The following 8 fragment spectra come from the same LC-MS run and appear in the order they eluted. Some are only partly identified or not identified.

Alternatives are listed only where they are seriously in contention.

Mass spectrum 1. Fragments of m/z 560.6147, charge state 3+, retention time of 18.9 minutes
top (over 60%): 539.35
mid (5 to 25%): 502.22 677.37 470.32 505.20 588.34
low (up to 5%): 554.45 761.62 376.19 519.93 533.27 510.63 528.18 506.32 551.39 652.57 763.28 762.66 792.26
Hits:
* [TMT6plex]-RPM[Oxidation]EEDGDEK[TMT6plex] - 0.90
Chemical formula: C63[13C]8H116N16[15N]2O26S
Theoretical neutral mass: 1678.8238 Da
Assigned peaks: y2 505.20 | y4 677.37 | b6++ 502.22 | b8++ 588.34 | y2 isotope 506.32

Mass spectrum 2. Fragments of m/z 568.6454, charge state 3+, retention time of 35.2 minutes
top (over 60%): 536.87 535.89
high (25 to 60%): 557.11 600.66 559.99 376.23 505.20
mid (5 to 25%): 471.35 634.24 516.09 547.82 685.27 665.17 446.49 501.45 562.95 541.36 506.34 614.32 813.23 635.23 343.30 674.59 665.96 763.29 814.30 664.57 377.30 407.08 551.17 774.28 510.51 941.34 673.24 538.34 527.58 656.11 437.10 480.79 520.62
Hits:
* [TMT6plex]-EAALAQQEEEK[TMT6plex] - 0.99
Chemical formula: C67[13C]8H124N16[15N]2O26
Theoretical neutral mass: 1702.9143 Da
Assigned peaks: y1 376.23 | y2 505.20 | y3 634.24 | y4 763.29 | y5++ 446.49 | y6++ 510.51 | y10++ 673.24 | b4 614.32 | b5 685.27 | b5++ 343.30 | b6 813.23 | b6++ 407.08 | b7 941.34 | b7++ 471.35 | b8++ 535.89 | b9++ 600.66 | y5-H2O++ 437.10 | y7-H2O++ 536.87 | y1 isotope 377.30 | y2 isotope 506.34 | y3 isotope 635.23

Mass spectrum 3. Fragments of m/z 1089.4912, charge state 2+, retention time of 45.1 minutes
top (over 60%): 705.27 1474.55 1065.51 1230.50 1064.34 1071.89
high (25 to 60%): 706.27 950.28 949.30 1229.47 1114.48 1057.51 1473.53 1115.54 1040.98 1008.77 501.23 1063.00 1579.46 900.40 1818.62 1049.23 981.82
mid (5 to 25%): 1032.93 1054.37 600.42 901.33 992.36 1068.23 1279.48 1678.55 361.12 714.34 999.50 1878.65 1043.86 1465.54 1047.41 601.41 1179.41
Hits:
* [TMT6plex]-AAEVNGEVDDEDTGGEWR - 0.99
Chemical formula: C87[13C]4H137N24[15N]O37
Theoretical neutral mass: 2176.9712 Da
Assigned peaks: y2 361.12 | y6 705.27 | y8 949.30 | y9 1064.34 | y10 1179.41 | b3 501.23 | b4 600.42 | b5 714.34 | b7 900.40 | b8 999.50 | b9 1114.48 | b10 1229.47 | b12 1473.53 | y9-NH3 1047.41 | y6 isotope 706.27

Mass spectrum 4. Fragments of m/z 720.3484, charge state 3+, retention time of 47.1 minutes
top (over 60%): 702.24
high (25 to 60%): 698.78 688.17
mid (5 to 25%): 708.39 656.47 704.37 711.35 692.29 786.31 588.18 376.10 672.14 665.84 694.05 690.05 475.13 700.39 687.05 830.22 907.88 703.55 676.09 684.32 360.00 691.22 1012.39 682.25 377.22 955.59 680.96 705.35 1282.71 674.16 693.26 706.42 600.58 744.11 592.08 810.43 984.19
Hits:
* [TMT6plex]-TEPDPSQDTELELDGQR - 0.90
Chemical formula: C86[13C]4H144N23[15N]O37
Theoretical neutral mass: 2158.0229 Da
Assigned peaks: y3 360.00 | y4 475.13 | y5 588.18 | y7 830.22 | y13++ 744.11 | b4 672.14 | b9++ 600.58 | b12++ 786.31

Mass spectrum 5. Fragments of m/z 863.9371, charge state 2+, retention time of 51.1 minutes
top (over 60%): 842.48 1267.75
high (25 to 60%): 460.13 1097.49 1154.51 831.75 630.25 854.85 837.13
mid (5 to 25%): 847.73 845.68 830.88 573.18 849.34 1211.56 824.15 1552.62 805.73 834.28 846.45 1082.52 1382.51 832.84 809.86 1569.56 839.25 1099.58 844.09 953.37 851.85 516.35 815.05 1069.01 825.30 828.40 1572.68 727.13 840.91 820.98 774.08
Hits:
* [TMT6plex]-DDLGPPEEEIVER - 0.99
Chemical formula: C71[13C]4H120N17[15N]O28
Theoretical neutral mass: 1725.8624 Da
Assigned peaks: y4 516.35 | y6 774.08 | y9 1097.49 | y10 1154.51 | y11 1267.75 | y12 1382.51 | b2 460.13 | b3 573.18 | b4 630.25 | b5 727.13 | b6 824.15 | b7 953.37 | b8 1082.52 | b9 1211.56 | b12 1552.62 | parent-H2O++ 854.85 | b6 isotope 825.30

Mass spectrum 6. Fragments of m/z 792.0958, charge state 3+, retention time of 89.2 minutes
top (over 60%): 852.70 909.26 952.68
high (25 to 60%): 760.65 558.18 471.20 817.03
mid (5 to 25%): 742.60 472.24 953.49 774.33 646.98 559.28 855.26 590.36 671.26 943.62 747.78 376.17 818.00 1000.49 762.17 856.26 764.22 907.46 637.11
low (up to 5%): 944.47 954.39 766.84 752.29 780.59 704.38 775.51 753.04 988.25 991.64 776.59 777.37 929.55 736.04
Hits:
* [TMT6plex]-GFGGAMTDAAALNILALSPQAR - 0.90
Chemical formula: C101[13C]4H173N28[15N]O31S
Theoretical neutral mass: 2373.2678 Da
Assigned peaks: y4 471.20 | y5 558.18 | y6 671.26 | y8 855.26 | b11++ 590.36 | b12++ 646.98 | b14++ 760.65 | b15++ 817.03 | b16++ 852.70 | b17++ 909.26 | b18++ 952.68 | b18-H2O++ 943.62 | y4 isotope 472.24 | y5 isotope 559.28 | y8 isotope 856.26

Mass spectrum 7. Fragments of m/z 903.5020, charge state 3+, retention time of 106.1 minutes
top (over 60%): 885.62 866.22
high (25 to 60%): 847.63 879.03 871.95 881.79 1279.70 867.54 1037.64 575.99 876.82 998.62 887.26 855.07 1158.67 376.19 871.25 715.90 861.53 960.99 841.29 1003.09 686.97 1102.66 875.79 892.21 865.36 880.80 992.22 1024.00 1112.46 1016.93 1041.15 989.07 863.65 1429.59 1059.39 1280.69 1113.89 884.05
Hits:
* [TMT6plex]-LAPSLLAAALEGPYPVEEIC[Carbamidomethyl]LPR - 0.60
* something unlisted - 0.40
Assigned peaks: y9 1112.46 | y11++ 686.97 | y12 1429.59 | y15++ 871.95 | b9 1037.64 | b11 1279.70 | b15++ 847.63 | b11 isotope 1280.69

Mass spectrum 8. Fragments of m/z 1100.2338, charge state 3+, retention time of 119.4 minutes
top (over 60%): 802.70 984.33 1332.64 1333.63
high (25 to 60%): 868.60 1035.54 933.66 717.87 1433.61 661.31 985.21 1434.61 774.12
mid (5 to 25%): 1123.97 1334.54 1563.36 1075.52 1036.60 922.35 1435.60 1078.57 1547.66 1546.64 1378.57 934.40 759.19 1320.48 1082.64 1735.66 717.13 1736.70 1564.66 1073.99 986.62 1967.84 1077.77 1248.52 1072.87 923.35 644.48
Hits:
* [TMT6plex]-SELSGNFEQVILGMMTPTVLYDVQELR - 0.90
Chemical formula: C143[13C]4H237N34[15N]O46S2
Theoretical neutral mass: 3297.6828 Da
Assigned peaks: y6 759.19 | y7 922.35 | y8 1035.54 | y11 1332.64 | y13 1564.66 | b10 1320.48 | b13++ 802.70 | b16++ 984.33 | y13-NH3 1547.66 | b8-H2O 1075.52 | b18-H2O++ 1073.99 | y12++ or b11++ 717.87 | y16++ or b15++ 933.66 | b19-H2O++ or b19-NH3++ 1123.97 | y12 or b11 1433.61 | b12 or y13-H2O 1546.64 | y7 isotope 923.35 | y8 isotope 1036.60 | y11 isotope 1333.63

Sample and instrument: Sample organism: Sus scrofa domesticus. Protease: trypsin. Instrument and fragmentation method: Orbitrap Fusion Lumos, CID. Fragment m/z values are accurate only to about 0.5.